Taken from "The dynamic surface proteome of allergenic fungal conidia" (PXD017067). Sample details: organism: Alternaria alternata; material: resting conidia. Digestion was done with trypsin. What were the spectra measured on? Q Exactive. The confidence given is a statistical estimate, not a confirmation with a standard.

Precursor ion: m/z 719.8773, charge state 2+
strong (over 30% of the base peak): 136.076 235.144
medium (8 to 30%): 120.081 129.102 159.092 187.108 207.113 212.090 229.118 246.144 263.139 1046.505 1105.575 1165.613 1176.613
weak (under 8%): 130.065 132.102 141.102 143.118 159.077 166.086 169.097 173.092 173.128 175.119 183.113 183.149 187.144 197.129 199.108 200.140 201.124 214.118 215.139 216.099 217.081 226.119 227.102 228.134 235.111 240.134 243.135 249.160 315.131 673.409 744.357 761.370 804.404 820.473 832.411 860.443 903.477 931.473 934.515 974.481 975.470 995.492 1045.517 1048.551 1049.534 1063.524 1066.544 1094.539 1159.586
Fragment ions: 132.10 y1 +L, 246.14 y2 +N, 820.47 y7, 934.52 y8 +N, 1048.55 y9 +N, 1105.58 y10 +G, 1176.61 y11 +A, 263.14 b2 +VY, 1094.54 b10, 228.13 y2-H2O, 229.12 y2-NH3, 1159.59 y11-NH3, 235.14 a2, 1066.54 a10, 173.09 TA internal, 214.12 VN internal, 120.08 imm(F), 136.08 imm(Y)
Assignment: VYAGNNFRTAVNL
ID confidence: firm, 99%
Calculated monoisotopic mass: 1437.7365 Da
Mass error: +2.5 ppm
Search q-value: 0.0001
Observed mass: 1437.740 Da